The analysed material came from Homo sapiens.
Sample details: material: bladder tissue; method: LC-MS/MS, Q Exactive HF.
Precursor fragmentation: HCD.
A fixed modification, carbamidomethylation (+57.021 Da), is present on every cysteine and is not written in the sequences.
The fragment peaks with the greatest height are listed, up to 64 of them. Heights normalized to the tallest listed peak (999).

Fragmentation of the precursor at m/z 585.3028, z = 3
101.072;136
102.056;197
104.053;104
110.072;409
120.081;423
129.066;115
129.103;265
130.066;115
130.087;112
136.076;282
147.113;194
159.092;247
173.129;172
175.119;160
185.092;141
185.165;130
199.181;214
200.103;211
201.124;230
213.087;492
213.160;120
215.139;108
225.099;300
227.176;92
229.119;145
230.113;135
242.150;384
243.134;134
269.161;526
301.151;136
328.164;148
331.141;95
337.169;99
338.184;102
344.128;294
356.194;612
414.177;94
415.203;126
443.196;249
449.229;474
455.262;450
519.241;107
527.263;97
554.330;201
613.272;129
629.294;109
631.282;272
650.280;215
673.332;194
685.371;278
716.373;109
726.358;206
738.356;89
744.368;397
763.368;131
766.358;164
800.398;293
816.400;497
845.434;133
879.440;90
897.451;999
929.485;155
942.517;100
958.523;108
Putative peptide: ISGWTQALPDMVVSHL (prob. 0.99)
Modifications: none; Share of listed intensity explained: 60%; From protein: Protein NDRG1 (NDRG1, Q92597); Neutral mass: 1752.887 Da
Ions assigned: 101.07 is immonium Q, 104.05 is immonium M, 110.07 is immonium H, 159.09 is immonium W, 173.13 is a2+, 185.09 is internal PD-CO, 200.10 is internal QA, 201.12 is b2+, 213.09 is internal PD, 225.10 is internal SH, 230.11 is internal TQ, 269.16 is y2+, 301.15 is internal TQA, 331.14 is internal SGW, 338.18 is y3-H2O+, 344.13 is internal PDM, 356.19 is y3+, 443.20 is internal PDMV, 449.23 is y8++, 455.26 is y4+, 527.26 is b5-H2O+, 554.33 is y5+, 629.29 is internal PDMVVS, 673.33 is b6+, 685.37 is y6+, 716.37 is a7+, 726.36 is b7-H2O+, 744.37 is b7+, 800.40 is y7+, 879.44 is y8-H2O+, 897.45 is y8+